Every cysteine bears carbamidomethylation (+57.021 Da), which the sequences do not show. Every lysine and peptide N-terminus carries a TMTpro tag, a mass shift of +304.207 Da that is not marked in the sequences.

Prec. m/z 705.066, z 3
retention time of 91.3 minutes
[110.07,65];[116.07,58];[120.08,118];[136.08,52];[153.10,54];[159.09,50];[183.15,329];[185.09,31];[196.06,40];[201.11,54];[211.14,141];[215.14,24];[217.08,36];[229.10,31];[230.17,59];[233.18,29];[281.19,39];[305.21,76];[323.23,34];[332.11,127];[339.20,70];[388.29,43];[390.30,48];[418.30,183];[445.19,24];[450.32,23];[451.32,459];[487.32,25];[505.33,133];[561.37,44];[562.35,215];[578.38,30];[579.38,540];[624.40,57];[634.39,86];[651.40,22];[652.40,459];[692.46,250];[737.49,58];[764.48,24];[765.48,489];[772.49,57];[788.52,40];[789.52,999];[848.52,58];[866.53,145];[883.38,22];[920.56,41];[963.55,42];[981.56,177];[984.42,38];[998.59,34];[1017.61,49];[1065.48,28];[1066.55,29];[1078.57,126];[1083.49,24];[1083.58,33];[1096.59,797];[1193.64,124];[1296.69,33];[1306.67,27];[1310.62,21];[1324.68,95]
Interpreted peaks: 451.32 (y1 +K) | 579.38 (y2 +Q) | 692.46 (y3 +L) | 789.52 (y4 +P) | 920.56 (y5 +M) | 1017.61 (y6 +P) | 418.30 (b1 +I) | 505.33 (b2 +S) | 652.40 (b3 +F) | 765.48 (b4 +I) | 866.53 (b5 +T) | 981.56 (b6 +D) | 1096.59 (b7 +D) | 1193.64 (b8 +P) | 1324.68 (b9 +M) | 561.37 (y2-H2O) | 562.35 (y2-NH3) | 772.49 (y4-NH3) | 487.32 (b2-H2O) | 634.39 (b3-H2O) | 848.52 (b5-H2O) | 963.55 (b6-H2O) | 1078.57 (b7-H2O) | 1306.67 (b9-H2O) | 390.30 (a1) | 624.40 (a3) | 737.49 (a4) | 1296.69 (a9) | 183.15 (int(PL-CO)) | 201.11 (int(PM-CO)) | 211.14 (int(PL)) | 215.14 (int(IT)) | 217.08 (int(TD)) | 229.10 (int(PM)) | 332.11 (int(TDD)) | 339.20 (int(PLQ)) | 445.19 (int(ITDD)) | 120.08 (imm. F) | 305.21 (whole tag)
Best hit: ISFITDDPMPLQK
Posterior probability: 0.99
Modifications: only the fixed ones | Chemical formula: C84[13C]14H159N17[15N]4O27S | Cleavages seen: 12 of 12 | Organism: Rattus norvegicus | Measured neutral mass: 2112.176 Da

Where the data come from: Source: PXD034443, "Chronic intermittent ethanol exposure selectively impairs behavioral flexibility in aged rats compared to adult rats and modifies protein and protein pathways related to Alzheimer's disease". The sample comes from Rattus norvegicus. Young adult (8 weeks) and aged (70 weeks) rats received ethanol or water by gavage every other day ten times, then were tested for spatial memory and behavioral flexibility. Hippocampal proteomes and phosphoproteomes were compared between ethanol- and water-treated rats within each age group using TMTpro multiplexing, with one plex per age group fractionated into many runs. The sample: material: hippocampus; time: young adult (8 weeks old at start); tmt mix: ethanol gavage and water gavage rats; fraction: 10. Protease: trypsin. Analysis was carried out on Q Exactive HF.